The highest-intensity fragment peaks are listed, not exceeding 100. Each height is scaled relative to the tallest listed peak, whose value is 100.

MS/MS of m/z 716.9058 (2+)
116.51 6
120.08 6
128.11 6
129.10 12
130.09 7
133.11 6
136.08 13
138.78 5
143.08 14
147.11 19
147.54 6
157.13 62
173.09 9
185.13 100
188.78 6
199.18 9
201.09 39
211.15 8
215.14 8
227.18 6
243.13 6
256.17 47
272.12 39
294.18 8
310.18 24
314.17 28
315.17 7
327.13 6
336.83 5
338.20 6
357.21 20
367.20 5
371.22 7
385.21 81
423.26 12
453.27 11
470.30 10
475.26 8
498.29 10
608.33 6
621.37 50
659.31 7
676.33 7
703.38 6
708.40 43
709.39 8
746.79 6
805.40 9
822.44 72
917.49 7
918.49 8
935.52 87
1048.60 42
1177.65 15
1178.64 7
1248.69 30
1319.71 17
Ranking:
1. IAAEILNSPTLYK | very strong
Modified residues: none
Formula: C66H109N15O20
Calculated mass: 1431.7973 Da
Error: -0.2 ppm
Organism: Gibberella zeae
Measured neutral mass: 1431.797 Da
Residues whose order the peaks leave open: I1-A2, P9-T10
Fragment ions:
mz,ion
147.11,y1
310.18,y2
423.26,y3
621.37,y5
708.40,y6
822.44,y7
935.52,y8
1048.60,y9
1177.65,y10
1248.69,y11
185.13,b2
256.17,b3
385.21,b4
498.29,b5
129.10,y1-H2O
130.09,y1-NH3
918.49,y8-NH3
367.20,b4-H2O
157.13,a2
357.21,a4
470.30,a5
143.08,internal-AA
173.09,internal-AE-CO
199.18,internal-IL-CO
201.09,internal-AE
215.14,internal-TL
227.18,internal-IL
243.13,internal-EI
272.12,internal-AAE
314.17,internal-AEI
315.17,internal-LNS
475.26,internal-PTLY
136.08,imm. Y

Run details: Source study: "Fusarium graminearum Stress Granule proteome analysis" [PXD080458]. The biological material was derived from Fusarium graminearum. Conditions of this sample: extract: stress granule-enriched fraction. Proteins were subjected to digestion with trypsin. Analysis was carried out on Q Exactive.